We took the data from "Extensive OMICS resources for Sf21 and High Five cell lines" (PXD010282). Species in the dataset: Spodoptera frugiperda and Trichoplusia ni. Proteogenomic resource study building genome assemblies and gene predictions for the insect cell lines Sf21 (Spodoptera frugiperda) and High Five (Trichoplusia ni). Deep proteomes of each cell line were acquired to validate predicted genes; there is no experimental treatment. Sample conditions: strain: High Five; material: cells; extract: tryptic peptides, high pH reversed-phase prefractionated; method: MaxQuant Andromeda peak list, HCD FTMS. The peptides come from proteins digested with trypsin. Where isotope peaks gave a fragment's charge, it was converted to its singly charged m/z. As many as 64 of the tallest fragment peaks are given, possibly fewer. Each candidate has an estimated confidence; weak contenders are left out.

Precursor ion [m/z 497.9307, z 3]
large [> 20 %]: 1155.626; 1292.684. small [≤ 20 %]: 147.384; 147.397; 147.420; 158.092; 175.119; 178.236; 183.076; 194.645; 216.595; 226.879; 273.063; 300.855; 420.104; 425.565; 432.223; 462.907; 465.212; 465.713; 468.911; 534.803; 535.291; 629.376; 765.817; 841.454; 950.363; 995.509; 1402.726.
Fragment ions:
mz,ion
175.119,y1 +R
629.376,y6
841.454,y8 +PD
534.803,y10^2 +AR
1155.626,y11 +S
1292.684,y12 +H
158.092,y1-NH3
1402.726,y13-H2O
183.076,b2-NH3
Possible sequences:
1) AQHSARPDQAAALR, good, 90%
Precursor error: +0.0 ppm
Share of listed intensity explained: 69%
Backbone bonds with an ion: 6 of 13
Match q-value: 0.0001
Observed mass: 1490.770 Da